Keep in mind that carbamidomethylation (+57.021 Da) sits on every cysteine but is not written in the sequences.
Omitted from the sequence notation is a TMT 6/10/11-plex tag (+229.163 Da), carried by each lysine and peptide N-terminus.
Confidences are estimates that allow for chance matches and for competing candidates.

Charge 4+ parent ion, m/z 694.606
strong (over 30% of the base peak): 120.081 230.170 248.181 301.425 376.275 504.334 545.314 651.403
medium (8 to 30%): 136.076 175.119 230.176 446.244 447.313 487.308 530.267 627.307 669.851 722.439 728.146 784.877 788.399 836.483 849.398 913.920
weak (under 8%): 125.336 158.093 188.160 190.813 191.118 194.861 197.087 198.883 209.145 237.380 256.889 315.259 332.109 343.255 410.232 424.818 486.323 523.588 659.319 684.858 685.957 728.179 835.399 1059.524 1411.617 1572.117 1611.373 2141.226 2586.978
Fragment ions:
- imm(F), 120.081
- whole tag, 230.170
- a1, 315.259
- internal-SDE, 332.109
- b1, 343.255
- y1, 376.275
- y5-NH3++, 410.232
- y2-H2O, 486.323
- y2-NH3, 487.308
- y2, 504.334
- b12+++, 523.588
- b7++, 530.267
- b3, 545.314
- b9++, 627.307
- y3, 651.403
- y4, 722.439
- b12++, 784.877
- b5, 788.399
- y5, 836.483
- b13++, 849.398
- b14++, 913.920
- b7, 1059.524
Peptide matches:
1. LSDQDRDHGLSDEELNAFQK	0.99
PTMs: only the fixed ones; Elemental formula: C112[13C]8H189N31[15N]2O42; Calculated monoisotopic mass: 2774.3877 Da; Explained intensity: 63%; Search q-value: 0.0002; Source protein: Mitochondrial Rho GTPase 2 (Rhot2, Q8JZN7); Position in protein: 195-214; Taxon: Mus musculus; Observed mass: 2774.395 Da; Residues the ladder does not order: S2-D3, Q4-D5, R6-D7, H8-G9, L10-D12

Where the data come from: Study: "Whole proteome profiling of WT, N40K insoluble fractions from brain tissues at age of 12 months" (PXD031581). The analysed material came from Mus musculus. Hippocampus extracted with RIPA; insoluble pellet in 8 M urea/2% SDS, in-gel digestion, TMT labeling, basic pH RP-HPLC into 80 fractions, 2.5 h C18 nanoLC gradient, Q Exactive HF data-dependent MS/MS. The sample: run type: fraction series; material: hippocampus; time: 12 months of age; extract: RIPA-insoluble fraction (8 M urea, 2% SDS); tmt mix: wild type and N40K transgenic; fraction: 30. Proteins were proteolysed with trypsin. Setup: Q Exactive HF, HCD.